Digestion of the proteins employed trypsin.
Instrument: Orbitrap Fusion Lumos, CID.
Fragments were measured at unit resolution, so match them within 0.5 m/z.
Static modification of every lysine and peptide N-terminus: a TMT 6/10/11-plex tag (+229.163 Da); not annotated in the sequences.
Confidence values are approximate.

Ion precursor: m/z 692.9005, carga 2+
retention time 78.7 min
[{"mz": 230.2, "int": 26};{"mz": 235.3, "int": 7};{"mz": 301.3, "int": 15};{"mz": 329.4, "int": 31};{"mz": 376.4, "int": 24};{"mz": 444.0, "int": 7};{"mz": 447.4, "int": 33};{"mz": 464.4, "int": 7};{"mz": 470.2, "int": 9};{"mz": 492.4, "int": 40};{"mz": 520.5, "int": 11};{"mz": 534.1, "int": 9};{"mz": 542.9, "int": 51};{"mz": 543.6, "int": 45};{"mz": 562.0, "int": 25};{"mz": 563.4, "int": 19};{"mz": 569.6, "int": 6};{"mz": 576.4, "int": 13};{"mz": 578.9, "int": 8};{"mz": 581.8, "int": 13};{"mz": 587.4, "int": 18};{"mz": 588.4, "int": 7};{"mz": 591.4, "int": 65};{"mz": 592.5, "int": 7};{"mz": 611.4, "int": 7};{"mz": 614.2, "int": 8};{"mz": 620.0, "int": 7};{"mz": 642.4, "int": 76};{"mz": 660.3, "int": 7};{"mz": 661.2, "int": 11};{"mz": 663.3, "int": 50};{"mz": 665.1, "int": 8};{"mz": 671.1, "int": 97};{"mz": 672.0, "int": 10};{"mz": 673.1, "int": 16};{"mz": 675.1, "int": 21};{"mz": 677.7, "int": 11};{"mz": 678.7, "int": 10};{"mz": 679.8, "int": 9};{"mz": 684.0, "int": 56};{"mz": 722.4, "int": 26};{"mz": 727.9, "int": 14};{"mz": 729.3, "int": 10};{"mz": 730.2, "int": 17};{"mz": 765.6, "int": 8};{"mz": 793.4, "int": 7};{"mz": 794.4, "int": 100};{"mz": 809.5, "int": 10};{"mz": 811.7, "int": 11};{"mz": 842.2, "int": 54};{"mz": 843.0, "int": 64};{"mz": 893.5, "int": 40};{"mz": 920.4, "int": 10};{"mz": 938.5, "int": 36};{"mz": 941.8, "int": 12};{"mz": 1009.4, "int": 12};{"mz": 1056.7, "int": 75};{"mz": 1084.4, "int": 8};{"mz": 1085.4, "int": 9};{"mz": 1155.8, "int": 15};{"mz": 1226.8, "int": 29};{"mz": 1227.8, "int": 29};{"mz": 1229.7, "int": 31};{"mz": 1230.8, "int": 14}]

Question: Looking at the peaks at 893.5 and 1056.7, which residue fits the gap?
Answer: Gap of 163.2 observed, consistent with residue mass 163.1 for tyrosine (Y).

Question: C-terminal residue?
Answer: Lysine, i.e. K.

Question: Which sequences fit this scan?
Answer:
- VYVMSEAK - 99%

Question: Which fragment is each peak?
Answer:
- 376.4: y1
- 447.4: y2
- 576.4: y3
- 663.3: y4
- 794.4: y5
- 893.5: y6
- 1056.7: y7
- 329.4: b1
- 492.4: b2
- 591.4: b3
- 722.4: b4
- 809.5: b5
- 938.5: b6
- 920.4: b6-18
- 301.3: a1
- 464.4: a2
- 563.4: a3
- 684.0: p-18^2
- 592.5: b3 M+1

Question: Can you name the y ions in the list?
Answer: y1, y2, y3, y4, y5, y6 and y7.

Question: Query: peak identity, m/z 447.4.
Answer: That peak, m/z 447.4, is y2: the last 2 residues (AK), charge 1+.

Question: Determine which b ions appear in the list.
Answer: b1, b2, b3, b4, b5 and b6.